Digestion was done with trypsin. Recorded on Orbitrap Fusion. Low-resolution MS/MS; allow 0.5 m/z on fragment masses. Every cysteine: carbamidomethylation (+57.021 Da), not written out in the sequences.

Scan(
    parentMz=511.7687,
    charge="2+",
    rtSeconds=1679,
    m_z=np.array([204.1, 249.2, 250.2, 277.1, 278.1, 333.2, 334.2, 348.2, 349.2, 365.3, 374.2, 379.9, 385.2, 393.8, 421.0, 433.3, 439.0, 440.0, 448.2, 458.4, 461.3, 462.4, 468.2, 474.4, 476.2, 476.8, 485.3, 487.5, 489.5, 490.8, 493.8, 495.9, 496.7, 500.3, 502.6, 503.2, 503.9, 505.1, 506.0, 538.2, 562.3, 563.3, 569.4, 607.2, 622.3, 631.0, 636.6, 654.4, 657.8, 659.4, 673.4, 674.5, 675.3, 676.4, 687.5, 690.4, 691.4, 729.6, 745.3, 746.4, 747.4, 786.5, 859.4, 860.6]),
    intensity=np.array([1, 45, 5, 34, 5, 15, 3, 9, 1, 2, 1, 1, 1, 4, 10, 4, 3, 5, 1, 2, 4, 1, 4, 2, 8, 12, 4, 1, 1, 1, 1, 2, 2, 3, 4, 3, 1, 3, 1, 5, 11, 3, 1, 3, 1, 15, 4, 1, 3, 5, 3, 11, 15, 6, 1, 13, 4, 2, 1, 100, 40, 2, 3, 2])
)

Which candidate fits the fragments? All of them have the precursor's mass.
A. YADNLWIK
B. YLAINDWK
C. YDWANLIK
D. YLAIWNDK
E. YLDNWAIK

The answer is YLAINDWK, option B. Match counts for b and y ions: 2 for A, 11 for B, 2 for C, 8 for D and 6 for E.

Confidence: high, 99%
Labelled peaks: 249.2 (a(2)) | 277.1 (b(2)) | 333.2 (y(2)) | 348.2 (b(3)) | 433.3 (a(4)) | 461.3 (b(4)) | 462.4 (b(4) iso1) | 562.3 (y(4)) | 563.3 (y(4) iso1) | 673.4 (b(6)-NH3) | 675.3 (y(5)) | 676.4 (y(5) iso1) | 690.4 (b(6)) | 691.4 (b(6) iso1) | 746.4 (y(6)) | 747.4 (y(6) iso1)